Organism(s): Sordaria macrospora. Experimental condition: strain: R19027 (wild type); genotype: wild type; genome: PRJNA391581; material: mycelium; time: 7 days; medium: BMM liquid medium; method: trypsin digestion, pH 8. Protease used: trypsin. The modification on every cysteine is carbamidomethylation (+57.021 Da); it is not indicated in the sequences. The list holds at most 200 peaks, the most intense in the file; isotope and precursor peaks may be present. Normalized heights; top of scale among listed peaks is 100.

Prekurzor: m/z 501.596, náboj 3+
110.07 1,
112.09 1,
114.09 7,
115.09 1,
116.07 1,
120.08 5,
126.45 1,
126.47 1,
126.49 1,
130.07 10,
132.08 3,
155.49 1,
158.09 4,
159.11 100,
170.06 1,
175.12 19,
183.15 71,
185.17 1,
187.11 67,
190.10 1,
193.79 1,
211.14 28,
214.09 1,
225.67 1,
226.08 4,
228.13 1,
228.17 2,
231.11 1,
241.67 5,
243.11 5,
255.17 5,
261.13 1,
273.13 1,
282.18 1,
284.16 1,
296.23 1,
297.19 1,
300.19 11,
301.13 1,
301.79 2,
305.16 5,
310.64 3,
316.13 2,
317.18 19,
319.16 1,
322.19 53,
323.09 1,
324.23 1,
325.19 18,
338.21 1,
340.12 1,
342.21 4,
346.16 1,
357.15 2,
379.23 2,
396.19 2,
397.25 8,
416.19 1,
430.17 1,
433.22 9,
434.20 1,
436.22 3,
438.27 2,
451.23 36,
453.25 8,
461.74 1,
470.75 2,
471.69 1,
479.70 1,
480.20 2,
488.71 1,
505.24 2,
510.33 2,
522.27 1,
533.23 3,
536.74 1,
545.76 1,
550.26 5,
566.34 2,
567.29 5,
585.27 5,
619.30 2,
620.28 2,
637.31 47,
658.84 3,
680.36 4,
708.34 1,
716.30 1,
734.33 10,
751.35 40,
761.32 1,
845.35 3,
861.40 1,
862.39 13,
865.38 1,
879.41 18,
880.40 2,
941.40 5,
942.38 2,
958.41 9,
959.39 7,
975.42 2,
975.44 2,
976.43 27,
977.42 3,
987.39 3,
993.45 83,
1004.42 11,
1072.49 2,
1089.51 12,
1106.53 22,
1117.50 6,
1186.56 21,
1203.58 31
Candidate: SVIPINQNWEFR
Estimated probability: 0.99
Modifications: none
Elemental formula: C69H103N19O19
Calculated mass: 1501.7678 Da
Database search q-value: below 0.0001
Organism: Sordaria macrospora
Precursor neutral mass: 1501.766 Da
Order taken from the database: S1-V2
Ion assignments: 159.11 [a2], 993.45 [y7], 183.15 [internal IP-28], 187.11 [b2], 322.19 [y2], 637.31 [y4], 751.35 [y5], 451.23 [y3], 1203.58 [y9], 211.14 [internal IP], 976.43 [y7-17], 1106.53 [y8], 1186.56 [y9-17], 175.12 [y1], 325.19 [internal PIN], 879.41 [y6], 862.39 [y6-17], 1089.51 [y8-17], 300.19 [b3], 734.33 [y5-17], 433.22 [y3-18], 397.25 [b4], 453.25 [internal PINQ], 120.08 [imm. F], 567.29 [internal PINQN], 243.11 [internal NQ], 305.16 [y2-17], 158.09 [y1-17], 310.64 [y4-17(2+)], 658.84 [y10(2+)], 438.27 [internal IPIN], 357.15 [internal NQN], 619.30 [y4-18], 510.33 [b5], 620.28 [y4-17], 379.23 [b4-18], 316.13 [internal WE], 975.44 [y7-18], 861.40 [y6-18], 228.13 [internal IN], 430.17 [internal NWE], 324.23 [internal IPI], 434.20 [y3-17], 282.18 [b3-18], 301.13 [internal NW], 112.09 [imm. R-17], 319.16 [y4(2+)], 273.13 [internal NW-28], 488.71 [y7-17(2+)]